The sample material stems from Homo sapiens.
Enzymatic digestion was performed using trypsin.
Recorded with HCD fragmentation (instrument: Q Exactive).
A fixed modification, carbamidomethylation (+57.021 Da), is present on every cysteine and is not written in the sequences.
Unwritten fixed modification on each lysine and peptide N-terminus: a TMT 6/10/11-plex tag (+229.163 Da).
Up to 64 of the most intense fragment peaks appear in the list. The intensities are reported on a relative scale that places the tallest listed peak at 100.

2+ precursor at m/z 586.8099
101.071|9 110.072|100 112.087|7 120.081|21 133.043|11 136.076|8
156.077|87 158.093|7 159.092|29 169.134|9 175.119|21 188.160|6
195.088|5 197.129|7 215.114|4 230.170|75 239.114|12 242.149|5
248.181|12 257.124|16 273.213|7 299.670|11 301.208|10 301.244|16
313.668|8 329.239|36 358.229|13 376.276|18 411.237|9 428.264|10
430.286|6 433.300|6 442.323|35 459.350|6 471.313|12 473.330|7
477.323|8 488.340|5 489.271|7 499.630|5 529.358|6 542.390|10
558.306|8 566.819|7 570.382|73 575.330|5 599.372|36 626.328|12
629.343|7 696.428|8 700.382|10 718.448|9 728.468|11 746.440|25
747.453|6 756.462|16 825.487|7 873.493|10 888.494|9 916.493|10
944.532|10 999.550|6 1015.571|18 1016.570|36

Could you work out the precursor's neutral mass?
It is 1171.605 Da, since (m/z − 1.00728) × 2 gives that value.

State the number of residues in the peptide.
Residues: 7.

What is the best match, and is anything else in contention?
VIQWCTH (0.98)

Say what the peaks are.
{"imm. Q": 101.071, "imm. H": 110.072, "imm. C(cam)": 133.043, "y1": 156.077, "imm. W": 159.092, "tag ion": 230.170, "y2-H2O": 239.114, "internal IQ": 242.149, "y2": 257.124, "a1": 301.244, "b1": 329.239, "b2": 442.323, "a3": 542.390, "b3": 570.382, "a4": 728.468, "b4": 756.462, "a5": 888.494, "b5": 916.493}

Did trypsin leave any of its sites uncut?
No site was missed.

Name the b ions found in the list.
b1, b2, b3, b4 and b5.